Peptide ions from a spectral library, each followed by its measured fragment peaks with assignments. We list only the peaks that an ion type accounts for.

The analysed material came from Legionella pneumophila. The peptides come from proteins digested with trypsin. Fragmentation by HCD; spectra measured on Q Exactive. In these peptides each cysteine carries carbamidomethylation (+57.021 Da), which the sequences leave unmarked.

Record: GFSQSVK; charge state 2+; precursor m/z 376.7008
101.071 [3.12](Imm-Q) 120.081 [85.25](Imm-F) 129.102 [14.89](y1-H2O) 130.086 [10.86](y1-NH3) 147.113 [17.09](y1) 177.102 [100.00](a2) 205.097 [13.45](b2) 216.098 [9.27](internal-SQ)
246.181 [6.21](y2) 265.650 [2.11](y5-H2O^2) 285.119 [8.78](internal-SQS-H2O) 292.129 [1.79](b3) 303.130 [6.32](internal-SQS) 333.213 [13.18](y3) 339.185 [1.64](y6-H2O^2) 348.190 [1.65](y6^2)
367.696 [2.28](prec-H2O^2) 368.184 [20.52](prec-NH3^2) 402.198 [1.55](internal-SQSV) 443.262 [1.52](y4-H2O) 444.246 [4.00](y4-NH3) 461.271 [3.99](y4) 530.293 [4.89](y5-H2O) 531.278 [2.50](y5-NH3)
548.304 [85.89](y5)
Reliability: 99%

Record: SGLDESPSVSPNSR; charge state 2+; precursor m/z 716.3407
143.118 [1.78](internal-GL-CO) 145.061 [2.42](b2) 171.113 [2.08](internal-GL) 175.119 [1.64](y1) 185.092 [2.54](internal-SP) 199.071 [1.75](internal-ES-H2O) 201.123 [1.66](internal-LD-CO) 217.082 [2.58](internal-ES)
229.118 [5.23](internal-LD) 240.134 [1.48](b3-H2O) 245.077 [9.87](internal-DE) 258.145 [7.98](b3) 286.140 [3.60](internal-GLD) 314.098 [2.44](internal-DES-H2O) 332.109 [9.20](internal-DES) 345.177 [1.54](a4)
355.161 [5.16](b4-H2O) 358.161 [2.18](internal-LDE) 373.172 [15.72](b4) 415.183 [2.52](internal-GLDE) 422.219 [3.19](y8^2) 445.193 [2.62](internal-LDES) 473.247 [14.56](y4) 474.220 [2.47](a5)
484.204 [5.28](b5-H2O) 502.215 [5.01](b5) 560.279 [31.84](y5) 561.252 [3.24](a6) 571.236 [6.18](b6-H2O) 589.247 [6.93](b6) 659.347 [5.46](y6) 746.380 [7.75](y7)
825.422 [2.63](y8-H2O) 826.408 [1.71](y8-NH3) 843.433 [100.00](y8) 854.390 [1.94](b9-H2O) 930.465 [38.60](y9) 1041.498 [3.22](y10-H2O) 1059.507 [11.18](y10) 1174.535 [12.55](y11)
Reliability: 99%

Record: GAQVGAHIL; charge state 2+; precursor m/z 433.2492
101.071 [100.00](a2) 110.072 [20.01](Imm-H) 129.066 [37.89](b2) 132.102 [4.04](y1) 228.135 [2.19](internal-VGA) 229.130 [3.44](a3) 245.186 [4.22](y2) 257.124 [31.27](b3)
266.125 [39.40](internal-GAH) 322.188 [2.65](internal-AHI) 328.198 [2.26](a4) 356.192 [3.14](b4) 365.193 [19.75](internal-VGAH) 379.209 [25.34](internal-GAHI) 382.245 [15.99](y3) 453.282 [3.23](y4)
510.304 [34.38](y5) 609.372 [21.92](y6) 720.403 [11.52](y7-NH3)
Reliability: 99%

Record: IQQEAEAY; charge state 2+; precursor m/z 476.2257
101.071 [4.14](Imm-Q) 102.055 [7.25](Imm-E) 136.076 [59.18](Imm-Y) 173.092 [1.00](internal-EA-CO) 182.081 [100.00](y1) 183.077 [2.25](internal-EA-H2O) 201.087 [12.29](internal-EA) 225.124 [3.56](b2-NH3)
240.098 [7.18](internal-QE-H2O) 242.150 [11.57](b2) 253.118 [25.24](y2) 257.125 [5.63](internal-QQ) 258.109 [6.40](internal-QE) 272.124 [4.47](internal-AEA) 311.136 [2.78](internal-QEA-H2O) 312.119 [7.38](internal-EAE-H2O)
329.146 [7.45](internal-QEA) 330.130 [3.32](internal-EAE) 353.182 [1.10](b3-NH3) 368.157 [2.36](internal-QQE-H2O) 370.209 [7.48](b3) 386.167 [2.92](internal-QQE) 401.167 [1.87](internal-EAEA) 457.204 [3.03](internal-QQEA)
458.189 [3.88](internal-QEAE) 482.225 [1.66](b4-NH3) 499.251 [9.07](b4) 553.262 [2.57](b5-NH3) 570.289 [7.20](b5) 681.323 [2.12](b6-H2O) 699.331 [4.69](b6)
Reliability: 99%

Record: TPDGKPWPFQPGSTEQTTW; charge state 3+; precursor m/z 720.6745
101.071 [20.49](Imm-Q) 102.056 [10.33](Imm-E) 120.081 [31.10](Imm-F) 159.092 [30.50](Imm-W) 171.113 [13.64](a2) 199.108 [10.36](b2) 205.097 [100.00](y1) 242.114 [5.46](internal-PGS)
283.140 [5.40](internal-QPG) 288.134 [5.11](y2-H2O) 306.145 [54.28](y2) 314.134 [6.98](b3) 343.162 [5.16](internal-PGST) 373.187 [17.93](internal-PFQ) 398.204 [9.67](internal-PDGK) 472.204 [12.46](internal-PGSTE)
499.251 [19.86](b5) 577.786 [17.67](b10^2) 600.262 [19.34](internal-PGSTEQ) 656.318 [7.03](internal-PWPFQ) 681.337 [12.03](internal-PDGKPW) 782.383 [21.07](b7) 813.383 [7.21](b15^2) 1026.501 [5.54](b9)
1154.565 [30.68](b10)
Reliability: 99%